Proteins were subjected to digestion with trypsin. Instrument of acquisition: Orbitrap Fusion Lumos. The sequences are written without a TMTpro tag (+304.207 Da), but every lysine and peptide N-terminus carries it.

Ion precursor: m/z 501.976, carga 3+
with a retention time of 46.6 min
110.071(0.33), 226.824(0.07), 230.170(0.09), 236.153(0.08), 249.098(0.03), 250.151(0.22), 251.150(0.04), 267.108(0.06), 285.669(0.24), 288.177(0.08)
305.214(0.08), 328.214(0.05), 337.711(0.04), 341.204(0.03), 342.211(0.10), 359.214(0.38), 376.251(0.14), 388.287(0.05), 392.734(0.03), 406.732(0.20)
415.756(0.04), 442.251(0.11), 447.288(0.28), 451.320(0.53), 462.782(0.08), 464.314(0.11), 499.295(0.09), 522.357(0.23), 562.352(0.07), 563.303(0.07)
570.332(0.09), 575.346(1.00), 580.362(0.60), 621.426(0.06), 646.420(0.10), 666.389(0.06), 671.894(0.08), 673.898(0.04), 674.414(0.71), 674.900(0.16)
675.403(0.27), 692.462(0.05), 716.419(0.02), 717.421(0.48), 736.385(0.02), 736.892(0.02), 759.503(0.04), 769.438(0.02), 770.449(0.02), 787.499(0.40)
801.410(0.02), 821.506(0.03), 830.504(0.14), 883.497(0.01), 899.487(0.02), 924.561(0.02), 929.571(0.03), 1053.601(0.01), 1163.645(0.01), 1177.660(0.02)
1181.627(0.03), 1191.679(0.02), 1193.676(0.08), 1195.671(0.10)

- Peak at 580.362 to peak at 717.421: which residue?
  The two peaks differ by 137.059; this matches histidine (H), residue mass 137.059.

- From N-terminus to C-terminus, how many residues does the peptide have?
  It contains 8 residues.

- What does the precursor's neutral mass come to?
  Using (m/z − 1.00728) × 3, the mass is 1502.906 Da.

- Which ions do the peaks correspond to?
  451.320: y1; 580.362: y2; 717.421: y3; 359.214: y3²⁺; 830.504: y4; 415.756: y4²⁺; 929.571: y5; 376.251: b1; 447.288: b2; 575.346: b3; 674.414: b4; 787.499: b5; 924.561: b6; 462.782: b6²⁺; 1053.601: b7; 562.352: y2-H2O; 646.420: a4; 759.503: a5; 249.098: int HE-H2O; 251.150: int LH; 267.108: int HE; 110.071: imm H; 305.214: whole tag

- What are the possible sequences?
  AAQVLHEK, firm, 99%

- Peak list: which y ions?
  y1, y2, y3, y4 and y5.

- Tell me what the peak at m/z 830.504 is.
  The ion observed at m/z 830.504 is y4. It represents the last 4 residues (LHEK), charge 1+.